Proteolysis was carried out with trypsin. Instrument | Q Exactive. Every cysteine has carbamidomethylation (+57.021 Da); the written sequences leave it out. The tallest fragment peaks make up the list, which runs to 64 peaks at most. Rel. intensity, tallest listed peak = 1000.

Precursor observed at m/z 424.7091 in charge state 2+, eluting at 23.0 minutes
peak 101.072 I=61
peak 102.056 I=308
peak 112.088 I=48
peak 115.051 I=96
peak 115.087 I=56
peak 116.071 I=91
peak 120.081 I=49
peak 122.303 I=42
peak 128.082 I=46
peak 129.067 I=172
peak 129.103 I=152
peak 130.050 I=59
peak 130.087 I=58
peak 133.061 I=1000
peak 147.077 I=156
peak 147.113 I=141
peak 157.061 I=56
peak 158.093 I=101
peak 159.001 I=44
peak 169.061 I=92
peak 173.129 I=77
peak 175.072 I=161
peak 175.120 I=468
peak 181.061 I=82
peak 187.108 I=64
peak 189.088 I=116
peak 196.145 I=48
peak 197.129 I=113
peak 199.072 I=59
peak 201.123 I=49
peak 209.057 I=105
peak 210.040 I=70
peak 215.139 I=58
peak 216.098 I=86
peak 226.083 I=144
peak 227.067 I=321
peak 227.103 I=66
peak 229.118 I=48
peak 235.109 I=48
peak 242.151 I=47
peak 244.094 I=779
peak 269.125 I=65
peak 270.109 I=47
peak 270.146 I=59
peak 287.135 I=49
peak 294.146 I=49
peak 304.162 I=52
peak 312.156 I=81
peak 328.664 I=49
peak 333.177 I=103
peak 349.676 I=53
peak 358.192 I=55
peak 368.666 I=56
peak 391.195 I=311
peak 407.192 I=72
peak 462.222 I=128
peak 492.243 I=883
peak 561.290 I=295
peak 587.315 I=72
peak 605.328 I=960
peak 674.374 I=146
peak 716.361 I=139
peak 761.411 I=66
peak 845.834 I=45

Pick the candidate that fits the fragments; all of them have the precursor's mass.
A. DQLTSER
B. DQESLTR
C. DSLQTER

A, which is DQLTSER. b and y ions that find a matching peak: 6 for A, 3 for B and 2 for C.

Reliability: very strong
Labelled peaks: imm. Q 101.07, imm. E 102.06, imm. R-NH3 112.09, y1-NH3 158.09, y1 175.12, internal-TS 189.09, internal-LT-H2O 197.13, internal-LT 215.14, a2 216.10, b2-H2O 226.08, b2-NH3 227.07, internal-QL 242.15, b2 244.09, y2-NH3 287.14, y2 304.16, y6-H2O 2+ 358.19, y3 391.20, y4 492.24, y5-H2O 587.32, y5 605.33, y6-NH3 716.36